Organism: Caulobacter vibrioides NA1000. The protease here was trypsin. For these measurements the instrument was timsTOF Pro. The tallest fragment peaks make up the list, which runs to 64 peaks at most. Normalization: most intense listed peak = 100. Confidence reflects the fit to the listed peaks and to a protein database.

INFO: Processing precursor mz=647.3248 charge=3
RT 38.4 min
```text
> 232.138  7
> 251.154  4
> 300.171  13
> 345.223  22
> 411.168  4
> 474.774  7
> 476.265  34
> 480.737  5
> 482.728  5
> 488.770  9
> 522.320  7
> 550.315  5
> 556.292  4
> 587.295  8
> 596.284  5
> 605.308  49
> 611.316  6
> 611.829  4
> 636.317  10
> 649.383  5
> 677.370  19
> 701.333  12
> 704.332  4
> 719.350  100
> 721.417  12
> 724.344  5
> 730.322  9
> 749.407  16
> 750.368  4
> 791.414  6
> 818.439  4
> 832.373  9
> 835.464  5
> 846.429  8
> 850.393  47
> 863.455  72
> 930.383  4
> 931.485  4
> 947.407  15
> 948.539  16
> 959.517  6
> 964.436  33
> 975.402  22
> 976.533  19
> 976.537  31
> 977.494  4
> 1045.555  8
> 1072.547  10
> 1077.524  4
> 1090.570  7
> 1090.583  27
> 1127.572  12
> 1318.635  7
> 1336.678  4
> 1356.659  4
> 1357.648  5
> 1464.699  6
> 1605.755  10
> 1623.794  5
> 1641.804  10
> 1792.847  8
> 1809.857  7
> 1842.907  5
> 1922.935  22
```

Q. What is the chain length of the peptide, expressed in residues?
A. 16 amino acid residues.

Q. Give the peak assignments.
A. y6 at 719.350; b7 at 863.455; y5 at 605.308; y7 at 850.393; y4 at 476.265; y8 at 964.436; b8 at 976.537; b9 at 1090.583; y3 at 345.223; a8 at 948.539; b6 at 749.407; y8-NH3 at 947.407; b2 at 300.171; a6 at 721.417; y6-H2O at 701.333; b8^2 at 488.770; y7-H2O at 832.373; b7-NH3 at 846.429; y5-H2O at 587.295; b11-NH3 at 1318.635; a4 at 522.320; y2 at 232.138; y15-NH3 at 1809.857; b8-NH3 at 959.517; b10^2 at 611.316; b12 at 1464.699; b4 at 550.315; y14-NH3 at 1623.794; b12-NH3^2 at 724.344; y10^2 at 596.284; y8^2 at 482.728; y9 at 1077.524

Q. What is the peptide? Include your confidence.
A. LWLHQANINMNEMIGR - very high, 99%